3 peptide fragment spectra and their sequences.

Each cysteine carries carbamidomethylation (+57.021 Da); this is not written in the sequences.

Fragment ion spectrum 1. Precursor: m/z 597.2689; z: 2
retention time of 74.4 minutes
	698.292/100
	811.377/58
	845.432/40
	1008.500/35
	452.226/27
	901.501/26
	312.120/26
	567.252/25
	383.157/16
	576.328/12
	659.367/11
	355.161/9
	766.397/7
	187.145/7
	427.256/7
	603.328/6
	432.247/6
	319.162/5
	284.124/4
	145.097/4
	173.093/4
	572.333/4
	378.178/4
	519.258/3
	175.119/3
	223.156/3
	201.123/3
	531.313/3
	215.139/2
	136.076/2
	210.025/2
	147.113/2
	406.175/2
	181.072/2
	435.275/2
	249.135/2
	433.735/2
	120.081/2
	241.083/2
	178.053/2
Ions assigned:
y1 +R: 175.12
y3 +YN: 452.23
y4 +D: 567.25
y5 +M: 698.29
y6 +I: 811.38
b2 +(pyro)-QE: 241.08
b3 +A: 312.12
b4 +A: 383.16
a3: 284.12
a4: 355.16
immonium Y: 136.08
Peptide call: (pyro)-QEAAIMDYNR
How sure: 99%
Mods: cyclisation to pyroglutamate on the N-terminus
Theoretical neutral mass: 1192.5183 Da
Cleavages seen: 7 of 9
Precursor neutral mass: 1192.523 Da

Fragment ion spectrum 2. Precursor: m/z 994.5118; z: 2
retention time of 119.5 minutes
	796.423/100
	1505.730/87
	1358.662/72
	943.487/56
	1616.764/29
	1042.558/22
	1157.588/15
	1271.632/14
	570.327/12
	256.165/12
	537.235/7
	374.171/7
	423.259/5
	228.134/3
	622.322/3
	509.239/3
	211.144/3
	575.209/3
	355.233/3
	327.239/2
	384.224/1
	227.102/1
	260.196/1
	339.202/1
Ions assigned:
y2 +LK: 260.20
y3 +Y: 423.26
y4 +F: 570.33
y6 +PE: 796.42
y7 +F: 943.49
y8 +V: 1042.56
y9 +D: 1157.59
y10 +N: 1271.63
y11 +S: 1358.66
y12 +F: 1505.73
b3 +VGV: 256.17
b4 +V: 355.23
y13-NH3: 1616.76
a4: 327.24
int PE: 227.10
int VQ: 228.13
int FPE: 374.17
int GVVQ: 384.22
int PEFY: 537.24
Peptide call: VGVVQFSNDVFPEFYLK
How sure: 99%
Mods: none
Theoretical neutral mass: 1987.0091 Da
Cleavages seen: 12 of 16
Precursor neutral mass: 1987.009 Da

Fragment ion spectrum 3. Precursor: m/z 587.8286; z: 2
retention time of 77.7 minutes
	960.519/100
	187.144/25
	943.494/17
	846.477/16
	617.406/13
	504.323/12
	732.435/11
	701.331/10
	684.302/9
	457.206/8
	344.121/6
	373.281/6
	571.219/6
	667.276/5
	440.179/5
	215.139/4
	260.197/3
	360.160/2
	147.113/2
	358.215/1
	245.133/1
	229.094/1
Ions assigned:
y1 +K: 147.11
y2 +I: 260.20
y3 +L: 373.28
y4 +M: 504.32
y5 +I: 617.41
y6 +D: 732.44
y7 +N: 846.48
y8 +N: 960.52
b2 +TL: 215.14
y8-NH3: 943.49
a2: 187.14
int NN: 229.09
int IM: 245.13
int NND: 344.12
int IML: 358.22
int DIM: 360.16
int LNND: 457.21
Peptide call: TLNNDIMLIK
How sure: 99%
Mods: none
Theoretical neutral mass: 1173.6427 Da
Cleavages seen: 8 of 9
Precursor neutral mass: 1173.643 Da

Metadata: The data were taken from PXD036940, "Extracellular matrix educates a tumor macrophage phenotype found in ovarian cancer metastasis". Organism: Homo sapiens. The study asks whether the tumor extracellular matrix directly educates tumor-associated macrophage phenotypes in ovarian cancer omental metastasis. Patient metastatic tissues were decellularized, and their ECM composition was profiled by ECM-focused proteomics; these profiles were grouped into ECM composition groups and related to disease score and immune cell counts. Monocytes were then cultured on the decellularized tissues. For digestion, trypsin was used. MS instrument: Q Exactive.